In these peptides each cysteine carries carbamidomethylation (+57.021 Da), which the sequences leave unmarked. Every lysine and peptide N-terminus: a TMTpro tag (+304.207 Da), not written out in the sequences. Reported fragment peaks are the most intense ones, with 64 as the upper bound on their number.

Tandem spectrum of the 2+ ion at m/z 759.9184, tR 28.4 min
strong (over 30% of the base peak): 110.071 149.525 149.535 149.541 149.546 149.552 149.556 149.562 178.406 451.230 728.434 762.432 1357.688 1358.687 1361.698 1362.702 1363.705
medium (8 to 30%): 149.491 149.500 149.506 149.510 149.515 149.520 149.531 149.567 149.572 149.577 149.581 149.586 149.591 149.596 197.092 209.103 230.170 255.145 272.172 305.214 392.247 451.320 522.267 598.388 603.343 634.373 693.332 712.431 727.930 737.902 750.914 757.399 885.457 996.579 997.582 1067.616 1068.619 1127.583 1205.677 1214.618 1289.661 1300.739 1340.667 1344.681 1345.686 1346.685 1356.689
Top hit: SLEQPWTTPR
Probability correct: 0.45
Next best: anything else 0.55
Measured neutral mass: 1517.822 Da
Interpreted peaks:
255.145 → y2-NH3
272.172 → y2
305.214 → whole tag
392.247 → b1
634.373 → b3
750.914 → prec-H2O++
757.399 → y6
762.432 → b4
885.457 → y7
1127.583 → y9

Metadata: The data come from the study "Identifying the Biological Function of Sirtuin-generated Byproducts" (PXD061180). The sample analysed here came from Homo sapiens. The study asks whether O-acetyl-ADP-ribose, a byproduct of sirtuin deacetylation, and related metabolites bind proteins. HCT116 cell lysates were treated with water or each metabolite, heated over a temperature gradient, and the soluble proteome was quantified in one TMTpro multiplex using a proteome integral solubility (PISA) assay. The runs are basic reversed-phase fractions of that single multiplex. The sample: strain: HCT116; material: cell lysate; extract: soluble fraction after 48-58 °C heat gradient; multiplexed treatments: water control, O-acetyl-ADP-ribose, ADP-ribose, nicotinamide, NAD, AMP (1 mM each). Proteolysis was carried out with trypsin. Acquired on Orbitrap Fusion Lumos with HCD.